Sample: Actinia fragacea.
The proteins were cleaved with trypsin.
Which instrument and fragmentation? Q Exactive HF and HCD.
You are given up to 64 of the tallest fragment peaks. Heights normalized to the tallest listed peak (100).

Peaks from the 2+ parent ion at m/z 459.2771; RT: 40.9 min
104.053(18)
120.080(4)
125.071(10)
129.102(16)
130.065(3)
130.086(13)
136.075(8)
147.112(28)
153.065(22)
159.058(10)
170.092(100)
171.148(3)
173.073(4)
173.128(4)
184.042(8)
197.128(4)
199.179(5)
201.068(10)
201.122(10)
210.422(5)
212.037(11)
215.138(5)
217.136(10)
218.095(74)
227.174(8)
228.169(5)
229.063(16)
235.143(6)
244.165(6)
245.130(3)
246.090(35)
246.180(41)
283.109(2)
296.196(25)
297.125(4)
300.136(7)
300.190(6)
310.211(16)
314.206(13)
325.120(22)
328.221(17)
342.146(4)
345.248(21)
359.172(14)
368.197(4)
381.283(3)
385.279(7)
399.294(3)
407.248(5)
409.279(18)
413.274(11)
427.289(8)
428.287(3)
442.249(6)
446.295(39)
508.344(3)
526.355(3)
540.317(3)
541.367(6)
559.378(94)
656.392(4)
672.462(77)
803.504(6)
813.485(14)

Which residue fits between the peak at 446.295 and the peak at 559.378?
Difference 113.083, in line with leucine or isoleucine (L/I) (residue mass 113.084).

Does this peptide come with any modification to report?
Modifications to report: none.

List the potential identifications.
NMILTVVK, probability 99%

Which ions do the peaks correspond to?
[(147.112, "y1"), (246.180, "y2"), (345.248, "y3"), (446.295, "y4"), (559.378, "y5"), (672.462, "y6"), (803.504, "y7"), (246.090, "b2"), (359.172, "b3"), (129.102, "y1-H2O"), (130.086, "y1-NH3"), (228.169, "y2-H2O"), (328.221, "y3-NH3"), (428.287, "y4-H2O"), (215.138, "y4-NH3²⁺"), (541.367, "y5-H2O"), (229.063, "b2-NH3"), (342.146, "b3-NH3"), (218.095, "a2"), (173.128, "int(TV-CO)"), (199.179, "int(IL-CO)"), (201.122, "int(TV)"), (217.136, "int(MI-CO)"), (227.174, "int(IL)"), (245.130, "int(MI)"), (296.196, "int(LTV-H2O)"), (300.190, "int(TVV)"), (314.206, "int(LTV)"), (413.274, "int(LTVV)"), (427.289, "int(ILTV)"), (104.053, "M immonium")]

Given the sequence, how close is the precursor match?
The calculated m/z comes out at 459.2781, for an error of -2.1 ppm.

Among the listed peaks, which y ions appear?
y1, y2, y3, y4, y5, y6 and y7.

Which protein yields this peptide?
Neurogenic locus notch homolog protein 1-like isoform X1 (LOC116305499, A0A6P8IW82, Actinia tenebrosa), residues 1422 to 1429.

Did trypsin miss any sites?
Zero.